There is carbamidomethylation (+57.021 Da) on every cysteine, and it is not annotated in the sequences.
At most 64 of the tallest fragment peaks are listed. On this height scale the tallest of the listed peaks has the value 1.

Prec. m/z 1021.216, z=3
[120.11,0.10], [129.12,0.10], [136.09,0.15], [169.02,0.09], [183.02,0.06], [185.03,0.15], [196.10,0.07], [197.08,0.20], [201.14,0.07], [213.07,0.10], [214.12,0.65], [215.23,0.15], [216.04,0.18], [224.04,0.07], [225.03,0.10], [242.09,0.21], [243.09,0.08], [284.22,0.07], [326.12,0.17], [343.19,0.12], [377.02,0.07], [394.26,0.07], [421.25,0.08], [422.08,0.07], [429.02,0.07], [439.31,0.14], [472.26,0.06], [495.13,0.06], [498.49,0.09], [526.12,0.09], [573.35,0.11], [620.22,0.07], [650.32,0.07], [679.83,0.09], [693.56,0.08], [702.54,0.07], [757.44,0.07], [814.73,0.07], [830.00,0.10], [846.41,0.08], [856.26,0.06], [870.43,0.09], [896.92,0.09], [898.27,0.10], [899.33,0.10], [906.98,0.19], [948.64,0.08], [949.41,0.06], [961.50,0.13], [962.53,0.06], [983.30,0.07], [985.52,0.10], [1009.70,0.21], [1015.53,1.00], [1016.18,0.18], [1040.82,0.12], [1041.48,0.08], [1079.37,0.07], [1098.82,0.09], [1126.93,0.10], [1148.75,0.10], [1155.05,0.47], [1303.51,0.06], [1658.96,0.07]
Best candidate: QITNPTVLDNLGHPVSGGLYDLALGAFLR[+10.0083] (99%)
Mods: a heavy SILAC label on R29
Chemical formula: C132[13C]6H219N33[15N]4O41
Theoretical neutral mass: 3060.6272 Da
Matched intensity: 52%
Cleavages seen: 13 of 28
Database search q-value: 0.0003
Protein: DNA-directed RNA polymerase I subunit RPA190 (RPA190, P10964)
Residues: 31-59
Observed mass: 3060.626 Da
Order not shown by the fragments: Q1-I2, P5-V7, L8-D9, N10-G12, P14-L19, A23-L24, G25-L28
Explained peaks: 120.11: immonium F, 136.09: immonium Y, 185.03: y1, 214.12: a2, 224.04: b2-H2O, 225.03: b2-NH3, 242.09: b2, 326.12: b3-NH3, 343.19: b3, 573.35: y5, 702.54: b13^2+, 757.44: y7, 830.00: y16^2+, 870.43: y8, 898.27: y17^2+, 948.64: b19-H2O^2+, 985.52: y9, 1015.53: prec-H2O^3+, 1040.82: y20^2+, 1148.75: y10, 1155.05: y22^2+, 1303.51: y25^2+, 1658.96: y16

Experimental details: Material from Saccharomyces cerevisiae was analysed. Conditions of this sample: material: chromatin fraction. Proteolysis: trypsin. These are HCD spectra acquired on Orbitrap Fusion. Low-resolution MS/MS; allow 0.5 m/z on fragment masses.